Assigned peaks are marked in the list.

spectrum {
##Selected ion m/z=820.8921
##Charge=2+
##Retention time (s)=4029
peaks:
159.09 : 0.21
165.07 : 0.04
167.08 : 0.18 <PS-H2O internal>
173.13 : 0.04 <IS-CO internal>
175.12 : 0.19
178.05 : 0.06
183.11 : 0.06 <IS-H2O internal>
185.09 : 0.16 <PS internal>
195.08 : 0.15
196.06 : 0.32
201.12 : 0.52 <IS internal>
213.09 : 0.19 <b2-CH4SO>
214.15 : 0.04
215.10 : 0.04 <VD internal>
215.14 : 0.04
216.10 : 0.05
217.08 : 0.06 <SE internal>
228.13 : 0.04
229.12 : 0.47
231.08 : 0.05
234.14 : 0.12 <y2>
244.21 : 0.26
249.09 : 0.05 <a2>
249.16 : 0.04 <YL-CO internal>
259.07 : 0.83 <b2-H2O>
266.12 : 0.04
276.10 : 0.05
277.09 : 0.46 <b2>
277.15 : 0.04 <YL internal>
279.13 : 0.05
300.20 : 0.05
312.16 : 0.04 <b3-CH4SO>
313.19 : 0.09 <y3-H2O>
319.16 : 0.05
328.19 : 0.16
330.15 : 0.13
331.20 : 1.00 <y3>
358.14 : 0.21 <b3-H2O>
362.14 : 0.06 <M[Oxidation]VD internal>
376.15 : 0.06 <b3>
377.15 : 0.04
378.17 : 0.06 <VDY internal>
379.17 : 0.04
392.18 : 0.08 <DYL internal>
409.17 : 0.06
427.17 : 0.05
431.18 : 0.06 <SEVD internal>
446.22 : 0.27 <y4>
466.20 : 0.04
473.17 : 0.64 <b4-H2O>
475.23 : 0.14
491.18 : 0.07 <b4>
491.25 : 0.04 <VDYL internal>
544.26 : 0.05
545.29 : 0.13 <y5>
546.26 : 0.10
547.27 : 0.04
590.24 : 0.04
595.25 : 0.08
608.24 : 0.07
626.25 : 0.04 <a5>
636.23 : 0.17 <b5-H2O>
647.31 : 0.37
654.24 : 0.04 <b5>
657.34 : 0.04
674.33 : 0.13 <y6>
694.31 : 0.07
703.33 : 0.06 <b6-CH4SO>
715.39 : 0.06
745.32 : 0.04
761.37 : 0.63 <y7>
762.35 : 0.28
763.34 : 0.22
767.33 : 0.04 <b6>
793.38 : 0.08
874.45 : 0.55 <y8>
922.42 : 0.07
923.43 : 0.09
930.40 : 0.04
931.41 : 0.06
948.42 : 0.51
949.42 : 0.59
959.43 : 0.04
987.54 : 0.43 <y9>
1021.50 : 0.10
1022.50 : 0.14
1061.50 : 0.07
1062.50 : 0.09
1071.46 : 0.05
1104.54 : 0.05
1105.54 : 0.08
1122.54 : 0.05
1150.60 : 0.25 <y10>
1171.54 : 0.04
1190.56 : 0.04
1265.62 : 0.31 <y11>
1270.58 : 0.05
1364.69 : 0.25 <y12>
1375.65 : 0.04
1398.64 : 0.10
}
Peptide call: EM[Oxidation]VDYLISEVDPSK
Reliability: 99%
Elemental formula: C71H113N15O27S
Cleavages seen: 11 of 13
From protein: (2r)-phospho-3-sulfolactate synthase, putative (EHI_026480, C4M5W1)
Species: Entamoeba histolytica
Neutral mass: 1639.770 Da
Stretches of unproven order: E1-M2, S13-K14
Likely co-fragmented peptide: DLVVDNHEVTM[Oxidation]QIWDTAGNER, 3+, precursor 820.05. Ions: 175.12 y1; 229.12 b2; 328.19 b3; 475.23 y4; 647.31 y6; 793.38 b7; 922.42 b8; 948.42 y8; 1021.50 b9; 1061.50 y9; 1122.54 b10

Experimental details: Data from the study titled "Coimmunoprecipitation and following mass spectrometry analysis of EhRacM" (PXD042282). The sample derives from Entamoeba histolytica HM-1:IMSS. Proteolysis: trypsin. Acquired on Orbitrap Fusion Lumos.